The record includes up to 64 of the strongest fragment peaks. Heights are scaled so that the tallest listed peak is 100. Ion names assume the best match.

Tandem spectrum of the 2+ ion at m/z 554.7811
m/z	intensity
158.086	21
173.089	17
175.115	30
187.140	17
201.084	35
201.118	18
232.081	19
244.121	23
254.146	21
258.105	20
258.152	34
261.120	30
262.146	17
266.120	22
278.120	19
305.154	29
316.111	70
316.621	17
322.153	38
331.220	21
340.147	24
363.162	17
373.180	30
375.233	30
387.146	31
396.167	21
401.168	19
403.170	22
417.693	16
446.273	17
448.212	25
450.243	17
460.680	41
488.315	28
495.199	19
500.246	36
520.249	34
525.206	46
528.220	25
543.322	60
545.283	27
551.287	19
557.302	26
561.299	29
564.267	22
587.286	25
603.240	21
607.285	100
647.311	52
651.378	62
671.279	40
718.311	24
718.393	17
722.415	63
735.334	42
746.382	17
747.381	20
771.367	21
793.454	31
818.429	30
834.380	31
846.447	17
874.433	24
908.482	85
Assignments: 175.115 (y1), 262.146 (y2), 375.233 (y3), 488.315 (y4), 651.378 (y5), 722.415 (y6), 793.454 (y7), 908.482 (y8), 201.084 (b2), 316.111 (b3), 387.146 (b4), 603.240 (b6-H2O), 173.089 (a2), 258.105 (internal DAA)
Shortlist:
- AEDAAYLLSR (secure)
Mods: none
Monoisotopic mass: 1107.5560 Da
Error: -7.6 ppm
From protein: Internal virion protein (gp37, A9J7C5)
Protein positions: 142-151
Protein's organism: Pseudomonas phage
Order taken from the database: A1-E2

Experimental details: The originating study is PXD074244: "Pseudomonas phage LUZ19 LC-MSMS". The specimen is from Pseudomonas phage LUZ19. enzyme=trypsin. What were the spectra measured on? impact II.